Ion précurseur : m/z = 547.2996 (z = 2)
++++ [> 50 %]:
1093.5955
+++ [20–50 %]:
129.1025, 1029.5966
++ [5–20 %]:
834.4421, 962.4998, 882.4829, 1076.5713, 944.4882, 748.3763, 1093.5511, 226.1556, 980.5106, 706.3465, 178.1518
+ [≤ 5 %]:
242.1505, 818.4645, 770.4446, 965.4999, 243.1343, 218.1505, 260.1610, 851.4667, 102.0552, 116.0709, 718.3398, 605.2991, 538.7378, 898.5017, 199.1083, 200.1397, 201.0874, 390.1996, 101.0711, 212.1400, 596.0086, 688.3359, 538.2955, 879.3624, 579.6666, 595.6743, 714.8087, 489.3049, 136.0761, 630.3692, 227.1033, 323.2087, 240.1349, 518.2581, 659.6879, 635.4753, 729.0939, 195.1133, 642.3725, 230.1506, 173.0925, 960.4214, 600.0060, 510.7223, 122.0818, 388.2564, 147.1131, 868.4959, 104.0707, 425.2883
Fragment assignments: y2 +QL at 260.1610; y3 +K at 388.2564; y4 +T at 489.3049; y7 +SEI at 818.4645; y8 +M(ox) at 965.4999; b5 at 605.2991; b6 +T at 706.3465; b7 +K at 834.4421; b8 +Q at 962.4998; y2-H2O at 242.1505; y2-NH3 at 243.1343; b2-CH4SO at 212.1400; b6-H2O at 688.3359; b7-CH4SO at 770.4446; b8-CH4SO at 898.5017; b8-H2O at 944.4882; precursor-H2O²⁺ at 538.2955; precursor at 1093.5955; Q immonium at 101.0711; E immonium at 102.0552
Matches:
1) KM(ox)SEITKQL (prob. 99%)
Modifications: oxidation on M2
Formula: C46H84N12O16S
Explained intensity: 51%
Source protein: Unconventional myosin-Vc (MYO5C, Q9NQX4)
Residues: 1102-1110
Organism: Homo sapiens
Precursor neutral mass: 1092.585 Da
Order taken from the database: S3-I5

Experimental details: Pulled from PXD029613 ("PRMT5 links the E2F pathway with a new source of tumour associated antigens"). Species: Homo sapiens. Conditions of this sample: strain: HCT116; material: colon cancer cells. Proteolytic digestion was not part of the sample preparation. Data acquired on Orbitrap Fusion Lumos.